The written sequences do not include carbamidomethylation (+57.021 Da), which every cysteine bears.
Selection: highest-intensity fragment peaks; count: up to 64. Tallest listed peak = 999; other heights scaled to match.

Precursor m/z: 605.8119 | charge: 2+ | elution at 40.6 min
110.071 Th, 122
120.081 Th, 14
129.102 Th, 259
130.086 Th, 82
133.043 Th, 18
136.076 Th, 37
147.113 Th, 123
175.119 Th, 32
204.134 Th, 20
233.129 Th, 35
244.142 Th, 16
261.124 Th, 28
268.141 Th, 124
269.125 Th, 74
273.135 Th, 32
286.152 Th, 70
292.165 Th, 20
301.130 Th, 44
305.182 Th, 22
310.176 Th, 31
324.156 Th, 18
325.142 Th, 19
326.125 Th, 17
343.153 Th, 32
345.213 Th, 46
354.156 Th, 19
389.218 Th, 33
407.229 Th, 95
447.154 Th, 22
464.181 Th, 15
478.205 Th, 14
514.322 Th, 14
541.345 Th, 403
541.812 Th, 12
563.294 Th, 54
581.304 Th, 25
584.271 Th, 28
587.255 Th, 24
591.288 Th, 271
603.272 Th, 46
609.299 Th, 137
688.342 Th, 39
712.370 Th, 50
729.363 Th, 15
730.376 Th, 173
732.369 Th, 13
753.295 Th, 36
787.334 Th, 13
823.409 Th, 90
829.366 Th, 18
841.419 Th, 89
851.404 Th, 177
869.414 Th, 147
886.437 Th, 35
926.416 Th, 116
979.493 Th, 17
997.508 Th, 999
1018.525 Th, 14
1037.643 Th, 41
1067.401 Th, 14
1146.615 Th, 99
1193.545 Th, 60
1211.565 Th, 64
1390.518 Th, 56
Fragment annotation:
147.113: y1+ +K
204.134: y2+ +G
305.182: y3+ +T
129.102: y1-H2O+
130.086: y1-NH3+
1018.525: y10-CH4SO+
729.363: b7-CH4SO+
Peptide: KGDM(+15.99)VM(+15.99)VITGK
Match confidence: strong
Modified residues: oxidation on M4 and oxidation on M6
Monoisotopic mass: 1209.6097 Da
Mass error: -0.4 ppm
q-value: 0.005
Observed mass: 1209.609 Da

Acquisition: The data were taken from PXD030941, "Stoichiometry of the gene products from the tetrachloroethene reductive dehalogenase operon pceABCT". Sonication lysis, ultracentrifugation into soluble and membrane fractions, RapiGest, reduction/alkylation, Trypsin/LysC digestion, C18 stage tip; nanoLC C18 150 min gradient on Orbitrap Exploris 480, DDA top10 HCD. Digestion of the proteins employed trypsin. The experiment used Orbitrap Exploris 480 as its mass spectrometer.